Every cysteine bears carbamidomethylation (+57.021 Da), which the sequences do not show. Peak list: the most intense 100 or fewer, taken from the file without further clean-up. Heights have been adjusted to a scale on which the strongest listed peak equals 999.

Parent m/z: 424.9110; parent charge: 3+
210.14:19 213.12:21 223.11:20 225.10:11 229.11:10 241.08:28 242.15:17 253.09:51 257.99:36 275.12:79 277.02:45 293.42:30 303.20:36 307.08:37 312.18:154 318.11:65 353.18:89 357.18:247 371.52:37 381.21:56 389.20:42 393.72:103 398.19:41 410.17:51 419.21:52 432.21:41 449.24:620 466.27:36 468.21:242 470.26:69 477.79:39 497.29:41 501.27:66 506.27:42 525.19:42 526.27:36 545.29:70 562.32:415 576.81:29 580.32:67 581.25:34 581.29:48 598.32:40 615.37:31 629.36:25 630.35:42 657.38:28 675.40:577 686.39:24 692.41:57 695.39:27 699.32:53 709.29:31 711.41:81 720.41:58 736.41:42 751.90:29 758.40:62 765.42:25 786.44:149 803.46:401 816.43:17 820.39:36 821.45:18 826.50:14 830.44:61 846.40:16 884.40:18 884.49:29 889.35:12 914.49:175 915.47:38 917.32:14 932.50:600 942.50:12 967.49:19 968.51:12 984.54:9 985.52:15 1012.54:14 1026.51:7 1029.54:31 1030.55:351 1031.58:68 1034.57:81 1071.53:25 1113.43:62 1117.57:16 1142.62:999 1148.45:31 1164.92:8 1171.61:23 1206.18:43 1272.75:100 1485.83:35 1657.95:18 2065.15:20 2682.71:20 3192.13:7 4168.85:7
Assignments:
312.18: y2 +HR
449.24: y3 +H
562.32: y4 +L
675.40: y5 +L
803.46: y6 +Q
932.50: y7 +E
1031.58: y8 +V
580.32: y9²⁺ +Q
242.15: b2 +LQ
470.26: b4 +VE
598.32: b5 +Q
711.41: b6 +L
432.21: y3-NH3
545.29: y4-NH3
786.44: y6-NH3
393.72: y6-NH3²⁺
914.49: y7-H2O
915.47: y7-NH3
1142.62: y9-NH3
581.29: b5-NH3
275.12: internal-HH
357.18: internal-QVE
Best candidate: LQVEQLLHHR (99%)
Mods: none; Theoretical neutral mass: 1271.7099 Da; Precursor mass error: +1.0 ppm; Source protein: Spermidine synthase (Srm, Q64674); Protein positions: 35-44; Protein's organism: Mus musculus; Measured neutral mass: 1271.711 Da; Cleavage: one end was not made by the enzyme

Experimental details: The sample was taken from Mus musculus. Sample conditions: treatment: proximity-dependent biotinylation of Lima1 interactors; extract: anti-biotin antibody enrichment of biotinylated peptides. Proteins were cut into peptides with trypsin. The instrument was timsTOF Pro. These are deconvoluted peaks, so an ion of higher charge, the precursor included, can appear at its 1+ m/z.